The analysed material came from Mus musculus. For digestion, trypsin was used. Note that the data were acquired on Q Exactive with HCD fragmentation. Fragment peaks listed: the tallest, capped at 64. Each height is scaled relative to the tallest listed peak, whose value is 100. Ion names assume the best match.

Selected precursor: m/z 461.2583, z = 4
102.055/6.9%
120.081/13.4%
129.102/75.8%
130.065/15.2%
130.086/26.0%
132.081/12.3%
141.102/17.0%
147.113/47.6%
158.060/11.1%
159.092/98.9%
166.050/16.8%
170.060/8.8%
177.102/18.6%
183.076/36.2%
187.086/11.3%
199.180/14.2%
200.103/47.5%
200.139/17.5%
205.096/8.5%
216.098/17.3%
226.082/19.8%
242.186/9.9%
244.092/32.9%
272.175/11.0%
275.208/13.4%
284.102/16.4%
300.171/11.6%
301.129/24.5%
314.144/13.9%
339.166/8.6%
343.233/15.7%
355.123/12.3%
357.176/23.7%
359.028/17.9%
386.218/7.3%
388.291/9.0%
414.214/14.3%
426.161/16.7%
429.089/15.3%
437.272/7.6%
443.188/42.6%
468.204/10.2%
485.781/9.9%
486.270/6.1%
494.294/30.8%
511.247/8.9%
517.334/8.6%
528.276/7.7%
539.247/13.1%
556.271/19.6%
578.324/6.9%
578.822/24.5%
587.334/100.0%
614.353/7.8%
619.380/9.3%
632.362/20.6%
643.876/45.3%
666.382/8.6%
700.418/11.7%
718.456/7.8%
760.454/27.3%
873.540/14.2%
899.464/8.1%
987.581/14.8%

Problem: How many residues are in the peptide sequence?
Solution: Length: 15 residues.

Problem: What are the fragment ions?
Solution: {"147.113": "y1 +K", "275.208": "y2 +K", "388.291": "y3 +L", "517.334": "y4 +E", "632.362": "y5 +D", "760.454": "y6 +K", "873.540": "y7 +I", "437.272": "y7^2+", "987.581": "y8 +N", "494.294": "y8^2+", "587.334": "y9^2+ +W", "643.876": "y10^2+ +I", "700.418": "y11^2+ +L", "200.103": "b2 +AQ", "314.144": "b3 +N", "443.188": "b4 +E", "556.271": "b5 +L", "129.102": "y1-H2O", "130.086": "y1-NH3", "614.353": "y5-H2O", "485.781": "y8-NH3^2+", "578.324": "y9-H2O^2+", "578.822": "y9-NH3^2+", "183.076": "b2-NH3", "426.161": "b4-NH3", "539.247": "b5-NH3", "528.276": "a5", "216.098": "internal-NE-CO", "226.082": "internal-NE-H2O", "242.186": "internal-IK", "244.092": "internal-NE", "272.175": "internal-IW-CO", "300.171": "internal-IW", "301.129": "internal-WN", "339.166": "internal-NEL-H2O", "357.176": "internal-NEL", "414.214": "internal-IWN", "102.055": "E immonium", "159.092": "W immonium"}

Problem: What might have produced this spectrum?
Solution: AQNELIWNIKDELKK
ID confidence: confident, 99%

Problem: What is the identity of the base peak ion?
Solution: The signal at m/z 587.334 is annotated y9^2+: the last 9 residues (WNIKDELKK), charge 2+.

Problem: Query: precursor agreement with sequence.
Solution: Taking 461.2585 as the calculated m/z, the error equals -0.3 ppm.

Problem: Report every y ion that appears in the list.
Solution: y1, y2, y3, y4, y5, y6, y7, y8, y9, y10 and y11.

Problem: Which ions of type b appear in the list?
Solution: b2, b3, b4 and b5.